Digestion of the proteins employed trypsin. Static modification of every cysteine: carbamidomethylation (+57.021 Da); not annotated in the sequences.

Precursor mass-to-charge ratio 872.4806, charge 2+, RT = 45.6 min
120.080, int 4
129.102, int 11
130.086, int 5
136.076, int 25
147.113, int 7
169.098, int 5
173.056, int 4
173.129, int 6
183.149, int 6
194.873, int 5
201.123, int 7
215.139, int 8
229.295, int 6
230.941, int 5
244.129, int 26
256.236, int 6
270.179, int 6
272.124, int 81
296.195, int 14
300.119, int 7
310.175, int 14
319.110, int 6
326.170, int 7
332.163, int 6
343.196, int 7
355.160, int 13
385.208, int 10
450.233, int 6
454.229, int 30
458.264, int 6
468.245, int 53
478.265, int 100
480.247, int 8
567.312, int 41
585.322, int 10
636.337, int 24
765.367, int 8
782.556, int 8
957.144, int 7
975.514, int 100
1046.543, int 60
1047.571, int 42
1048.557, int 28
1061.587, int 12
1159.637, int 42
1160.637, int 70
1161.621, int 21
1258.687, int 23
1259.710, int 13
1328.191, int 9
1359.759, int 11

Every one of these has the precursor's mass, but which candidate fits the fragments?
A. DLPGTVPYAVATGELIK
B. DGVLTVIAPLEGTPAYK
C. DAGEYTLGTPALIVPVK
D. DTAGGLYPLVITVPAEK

The answer is B. Matched b and y ion counts: 3 for A, 14 for B, 1 for C and 1 for D.

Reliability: 99%
Peak identities: {"y4": 478.265, "y9": 975.514, "b3": 272.124, "y10": 1046.543, "b5-H2O": 468.245, "y11": 1159.637, "b6-H2O": 567.312, "a3": 244.129, "Y immonium": 136.076, "y6": 636.337, "y12": 1258.687, "y2": 310.175, "y12 isotope": 1259.710, "y1-H2O": 129.102, "y13": 1359.759, "b6": 585.322, "b4": 385.208, "y7": 765.367, "LT internal": 215.139, "TV internal": 201.123, "y1": 147.113, "PAY internal": 332.163, "GVL internal": 270.179, "TV-CO internal": 173.129, "y1-NH3": 130.086, "AP internal": 169.098, "b2": 173.056}